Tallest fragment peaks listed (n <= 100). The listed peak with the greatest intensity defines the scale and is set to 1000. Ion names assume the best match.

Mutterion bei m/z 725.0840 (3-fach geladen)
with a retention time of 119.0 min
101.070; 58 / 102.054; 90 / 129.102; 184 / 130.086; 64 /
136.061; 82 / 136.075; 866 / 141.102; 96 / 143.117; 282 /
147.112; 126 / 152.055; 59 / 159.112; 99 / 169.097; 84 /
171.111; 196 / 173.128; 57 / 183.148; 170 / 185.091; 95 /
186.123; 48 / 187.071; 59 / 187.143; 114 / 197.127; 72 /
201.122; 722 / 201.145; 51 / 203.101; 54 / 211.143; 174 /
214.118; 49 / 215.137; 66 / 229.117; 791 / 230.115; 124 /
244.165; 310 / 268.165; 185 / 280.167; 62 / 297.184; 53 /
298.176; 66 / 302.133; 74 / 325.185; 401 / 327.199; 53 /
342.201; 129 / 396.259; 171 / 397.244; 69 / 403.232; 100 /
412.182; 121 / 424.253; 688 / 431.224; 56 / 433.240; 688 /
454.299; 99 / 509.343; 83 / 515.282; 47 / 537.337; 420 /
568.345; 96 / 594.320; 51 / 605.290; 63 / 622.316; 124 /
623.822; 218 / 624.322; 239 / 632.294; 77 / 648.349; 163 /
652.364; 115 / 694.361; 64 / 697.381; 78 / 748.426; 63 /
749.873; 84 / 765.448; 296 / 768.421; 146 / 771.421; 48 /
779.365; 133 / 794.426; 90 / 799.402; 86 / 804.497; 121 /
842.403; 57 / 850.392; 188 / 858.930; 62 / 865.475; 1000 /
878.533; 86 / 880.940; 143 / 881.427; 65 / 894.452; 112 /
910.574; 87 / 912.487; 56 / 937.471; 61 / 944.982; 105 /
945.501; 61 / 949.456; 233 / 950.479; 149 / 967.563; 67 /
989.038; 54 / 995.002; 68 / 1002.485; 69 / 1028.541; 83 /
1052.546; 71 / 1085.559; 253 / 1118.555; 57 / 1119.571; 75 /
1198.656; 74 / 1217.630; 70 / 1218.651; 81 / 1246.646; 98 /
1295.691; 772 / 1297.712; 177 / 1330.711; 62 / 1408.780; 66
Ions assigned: 147.112 -> y1 +K | 244.165 -> y2 +P | 454.299 -> y4 +PL | 568.345 -> y5 +N | 697.381 -> y6 +E | 768.421 -> y7 +A | 865.475 -> y8 +P | 433.240 -> y8++ | 1028.541 -> y9 +Y | 1085.559 -> y10 +G | 1198.656 -> y11 +I | 1295.691 -> y12 +P | 648.349 -> y12++ | 1408.780 -> y13 +I | 229.117 -> b2 +DI | 342.201 -> b3 +I | 765.448 -> b7 | 878.533 -> b8 +I | 129.102 -> y1-H2O | 130.086 -> y1-NH3 | 748.426 -> b7-NH3 | 201.122 -> a2 | 141.102 -> internal PA-CO | 143.117 -> internal IG-CO | 169.097 -> internal PA | 171.111 -> internal IG | 183.148 -> internal IP-CO | 186.123 -> internal NV-CO | 211.143 -> internal IP | 214.118 -> internal NV | 268.165 -> internal PIG | 325.185 -> internal PLN | 327.199 -> internal LNV | 412.182 -> internal PAEN | 424.253 -> internal PLNV | 431.224 -> internal PIGY | 537.337 -> internal PLNVI | 622.316 -> internal PAENPL | 102.054 -> immonium E | 136.075 -> immonium Y
Candidate: DIIPLNVIPIGYPAENPLPK (prob. 0.99)
Mods: none
Molecular formula: C103H165N23O28
Theoretical neutral mass: 2172.2194 Da
Precursor mass error: +4.9 ppm
Share of listed intensity explained: 66%

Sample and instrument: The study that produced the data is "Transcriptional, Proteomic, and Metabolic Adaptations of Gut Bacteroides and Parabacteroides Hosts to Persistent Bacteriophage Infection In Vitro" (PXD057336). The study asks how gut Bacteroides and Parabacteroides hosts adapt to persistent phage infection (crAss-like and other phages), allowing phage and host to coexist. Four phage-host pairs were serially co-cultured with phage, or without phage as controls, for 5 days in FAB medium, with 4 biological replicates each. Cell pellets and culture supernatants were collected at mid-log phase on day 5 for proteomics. Proteolysis: trypsin. The instrument in this experiment was Orbitrap Exploris 480; ions were fragmented by HCD.